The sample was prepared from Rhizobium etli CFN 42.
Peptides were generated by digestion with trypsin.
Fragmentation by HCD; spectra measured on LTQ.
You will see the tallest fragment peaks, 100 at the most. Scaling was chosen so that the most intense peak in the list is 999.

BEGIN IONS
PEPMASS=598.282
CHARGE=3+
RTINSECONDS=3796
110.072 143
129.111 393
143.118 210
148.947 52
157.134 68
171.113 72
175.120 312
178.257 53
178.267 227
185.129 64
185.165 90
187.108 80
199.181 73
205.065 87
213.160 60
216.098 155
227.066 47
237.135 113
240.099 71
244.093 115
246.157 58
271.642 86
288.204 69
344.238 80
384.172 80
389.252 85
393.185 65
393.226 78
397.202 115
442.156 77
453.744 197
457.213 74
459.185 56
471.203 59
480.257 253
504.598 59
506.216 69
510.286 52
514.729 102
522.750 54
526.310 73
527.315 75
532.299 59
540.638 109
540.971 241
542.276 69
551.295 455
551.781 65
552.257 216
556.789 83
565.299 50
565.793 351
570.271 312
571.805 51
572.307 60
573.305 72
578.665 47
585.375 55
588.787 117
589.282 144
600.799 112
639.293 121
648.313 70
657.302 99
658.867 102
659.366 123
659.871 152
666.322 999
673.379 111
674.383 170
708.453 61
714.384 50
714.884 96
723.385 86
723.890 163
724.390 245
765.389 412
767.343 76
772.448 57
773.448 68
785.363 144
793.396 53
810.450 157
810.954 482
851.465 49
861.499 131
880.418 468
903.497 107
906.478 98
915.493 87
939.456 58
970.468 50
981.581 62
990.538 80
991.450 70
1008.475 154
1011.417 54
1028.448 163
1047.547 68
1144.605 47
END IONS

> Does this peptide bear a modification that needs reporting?
Yes, list oxidation on M3.

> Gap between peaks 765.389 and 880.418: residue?
The distance between the peaks is 115.029, which fits the residue mass of aspartate (D), 115.027.

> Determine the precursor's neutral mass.
Mass (neutral) 1791.824 Da, computed as (m/z − 1.00728) × 3.

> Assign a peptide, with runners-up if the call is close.
VHM[Oxidation]SVSQQDVDASFAR
Posterior probability: 99%
Other possibilities: nothing close

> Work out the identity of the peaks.
110.07 -> Imm-H; 175.12 -> y1; 187.11 -> internal-SV; 216.10 -> internal-SQ; 237.14 -> b2; 244.09 -> internal-QD; 246.16 -> y2; 384.17 -> b3; 393.19 -> b7^2+; 393.23 -> y3; 457.21 -> b8^2+; 459.19 -> internal-SQQD; 471.20 -> b4; 480.26 -> y4; 506.22 -> b9-NH3^2+; 514.73 -> b9^2+; 542.28 -> a5; 551.30 -> y5; 552.26 -> b5-H2O; 570.27 -> b5; 639.29 -> b6-H2O; 648.31 -> y6-H2O; 657.30 -> b6; 666.32 -> y6; 765.39 -> y7; 785.36 -> b7; 880.42 -> y8; 991.45 -> y9-NH3; 1008.48 -> y9; 1011.42 -> b9-NH3; 1028.45 -> b9